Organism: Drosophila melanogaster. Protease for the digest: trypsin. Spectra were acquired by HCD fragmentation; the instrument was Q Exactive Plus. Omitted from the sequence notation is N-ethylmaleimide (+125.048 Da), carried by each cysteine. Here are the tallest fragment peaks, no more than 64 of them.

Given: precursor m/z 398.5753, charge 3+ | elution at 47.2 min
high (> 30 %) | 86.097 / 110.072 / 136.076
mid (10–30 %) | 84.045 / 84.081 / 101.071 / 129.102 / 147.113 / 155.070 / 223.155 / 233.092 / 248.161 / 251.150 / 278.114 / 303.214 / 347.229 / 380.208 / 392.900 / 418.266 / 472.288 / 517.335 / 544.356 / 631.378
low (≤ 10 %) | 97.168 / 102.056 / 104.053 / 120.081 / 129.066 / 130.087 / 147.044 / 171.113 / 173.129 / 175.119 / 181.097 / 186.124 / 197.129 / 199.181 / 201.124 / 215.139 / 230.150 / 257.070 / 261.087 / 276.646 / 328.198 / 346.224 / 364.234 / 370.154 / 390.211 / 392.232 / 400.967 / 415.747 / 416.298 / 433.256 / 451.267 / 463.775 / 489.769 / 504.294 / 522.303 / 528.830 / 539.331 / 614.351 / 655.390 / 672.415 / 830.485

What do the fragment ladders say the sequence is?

Precursor neutral mass is 1192.704 Da (m/z 398.5753, charge state 3+).

Start at 19.018 (water plus a proton) and follow the y series from the C-terminus:
y1 147.113: +128.095 = K
y2 303.214: +156.101 = R
y3 416.298: +113.084 = L/I
y4 544.356: +128.058 = Q
y5 672.415: +128.059 = Q
y7 830.485: +158.070 = perhaps A + S, or G + T (order unknown)
Last y -> MH+ (whole peptide): 363.23 = unidentified residues

Beginning at a proton (1.007), read the b ions from the N-terminus:
b2 251.150: +250.143 = perhaps H + L/I (order unknown)
b3 364.234: +113.084 = L/I
b4 451.267: +87.033 = S
b5 522.303: +71.036 = A

Result: [gap 250.143]LSAQQLRK, incomplete where a mass is shown. L stands for leucine or isoleucine, which have the same mass.

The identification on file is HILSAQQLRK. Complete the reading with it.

250.143 Da is HI, whose residues add up to 250.143.
The peptide's calculated mass is 1192.704 Da.

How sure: 0.99
Fragment ions:
imm(Q-NH3)	84.045
imm(K-NH3)	84.081
imm(L/I)	86.097
imm(Q)	101.071
imm(H)	110.072
y1-H2O	129.102
y1-NH3	130.087
y1	147.113
a2	223.155
b2	251.150
y2	303.214
y5-NH3²⁺	328.198
b3-H2O	346.224
b3	364.234
precursor-NH3³⁺	392.900
y7²⁺	415.747
y3	416.298
b4-H2O	433.256
b4	451.267
y8-NH3²⁺	463.775
y8²⁺	472.288
b5-H2O	504.294
b5	522.303
y9²⁺	528.830
y4	544.356
y5-NH3	655.390
y5	672.415
y7	830.485